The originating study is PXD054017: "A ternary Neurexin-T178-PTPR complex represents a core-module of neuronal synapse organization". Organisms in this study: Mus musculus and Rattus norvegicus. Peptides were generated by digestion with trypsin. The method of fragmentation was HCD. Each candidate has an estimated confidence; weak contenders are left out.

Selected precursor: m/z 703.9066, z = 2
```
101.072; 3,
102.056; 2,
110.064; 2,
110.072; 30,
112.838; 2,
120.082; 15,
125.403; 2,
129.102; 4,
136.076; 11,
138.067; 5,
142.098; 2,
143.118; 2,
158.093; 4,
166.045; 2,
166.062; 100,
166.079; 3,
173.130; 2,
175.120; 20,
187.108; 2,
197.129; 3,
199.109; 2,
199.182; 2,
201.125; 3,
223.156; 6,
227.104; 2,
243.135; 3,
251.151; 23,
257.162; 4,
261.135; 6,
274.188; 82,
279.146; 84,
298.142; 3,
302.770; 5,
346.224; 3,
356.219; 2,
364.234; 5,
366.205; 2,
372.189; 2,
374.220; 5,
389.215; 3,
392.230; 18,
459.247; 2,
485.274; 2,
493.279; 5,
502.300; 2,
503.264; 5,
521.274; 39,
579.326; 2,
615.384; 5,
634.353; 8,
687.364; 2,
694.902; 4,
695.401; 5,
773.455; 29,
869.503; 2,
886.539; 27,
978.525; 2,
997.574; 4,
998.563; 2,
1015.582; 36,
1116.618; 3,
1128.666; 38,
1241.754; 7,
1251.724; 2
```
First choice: [Formyl]-HILELASILDVR (high, 90%)
Formula: C63H107N17O19 | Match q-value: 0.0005 | Residues whose order the peaks leave open: A6-S7
Fragment assignments: 102.056 immonium E, 110.072 immonium H, 138.067 a1, 158.093 y1-NH3, 166.062 b1, 173.130 internal SI-CO, 175.120 y1, 201.125 internal SI, 243.135 internal LE, 251.151 a2, 257.162 y2-NH3, 261.135 b2-H2O, 274.188 y2, 279.146 b2, 356.219 internal ILE, 364.234 a3, 372.189 y3-NH3, 374.220 b3-H2O, 389.215 y3, 392.230 b3, 485.274 y4-NH3, 493.279 a4, 502.300 y4, 503.264 b4-H2O, 521.274 b4, 615.384 y5, 634.353 b5, 694.902 prec-H2O(2+), 695.401 prec-H2O(2+) iso1, 773.455 y7, 886.539 y8, 997.574 y9-H2O, 998.563 y9-NH3, 1015.582 y9, 1128.666 y10, 1241.754 y11